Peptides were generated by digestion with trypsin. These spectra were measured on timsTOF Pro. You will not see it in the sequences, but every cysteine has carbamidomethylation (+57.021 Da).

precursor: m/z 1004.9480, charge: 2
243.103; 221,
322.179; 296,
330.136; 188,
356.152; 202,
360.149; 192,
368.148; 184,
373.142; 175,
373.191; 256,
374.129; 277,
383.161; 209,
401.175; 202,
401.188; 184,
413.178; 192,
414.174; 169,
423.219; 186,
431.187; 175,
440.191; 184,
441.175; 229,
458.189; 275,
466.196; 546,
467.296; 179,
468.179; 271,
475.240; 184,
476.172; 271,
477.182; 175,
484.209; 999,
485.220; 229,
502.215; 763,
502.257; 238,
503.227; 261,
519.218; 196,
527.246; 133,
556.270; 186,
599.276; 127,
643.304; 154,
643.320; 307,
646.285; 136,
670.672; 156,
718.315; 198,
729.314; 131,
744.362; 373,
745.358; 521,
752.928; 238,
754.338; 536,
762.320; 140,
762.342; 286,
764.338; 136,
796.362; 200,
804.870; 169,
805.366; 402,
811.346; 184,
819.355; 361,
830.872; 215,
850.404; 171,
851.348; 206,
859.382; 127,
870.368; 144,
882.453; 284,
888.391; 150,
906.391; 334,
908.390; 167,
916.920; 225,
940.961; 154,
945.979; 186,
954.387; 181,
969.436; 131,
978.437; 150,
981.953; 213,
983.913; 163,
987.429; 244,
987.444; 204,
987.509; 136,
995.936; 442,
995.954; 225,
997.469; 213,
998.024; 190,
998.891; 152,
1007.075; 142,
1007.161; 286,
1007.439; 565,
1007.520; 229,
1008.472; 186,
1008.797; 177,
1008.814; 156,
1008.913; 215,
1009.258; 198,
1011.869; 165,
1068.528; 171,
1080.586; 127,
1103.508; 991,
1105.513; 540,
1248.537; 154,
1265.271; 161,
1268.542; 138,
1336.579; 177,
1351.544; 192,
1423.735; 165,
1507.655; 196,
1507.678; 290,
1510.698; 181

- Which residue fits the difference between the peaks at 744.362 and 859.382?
  Observed 115.020, residue mass 115.027, matched to aspartate (D).

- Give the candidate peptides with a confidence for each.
  AGGGASTPYGSPFDTGYTFR - very strong

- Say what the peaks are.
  {"y5": 643.320, "y6": 744.362, "y7": 859.382, "y9": 1103.508, "y13": 1507.678, "y13²⁺": 754.338, "y14²⁺": 804.870, "y19²⁺": 969.436, "b4": 243.103, "b6": 401.175, "b7": 502.215, "b8": 599.276, "b9": 762.342, "b10": 819.355, "b11": 906.391, "y14-NH3²⁺": 796.362, "b6-H2O": 383.161, "b7-H2O": 484.209, "b11-H2O": 888.391, "parent-H2O²⁺": 995.954}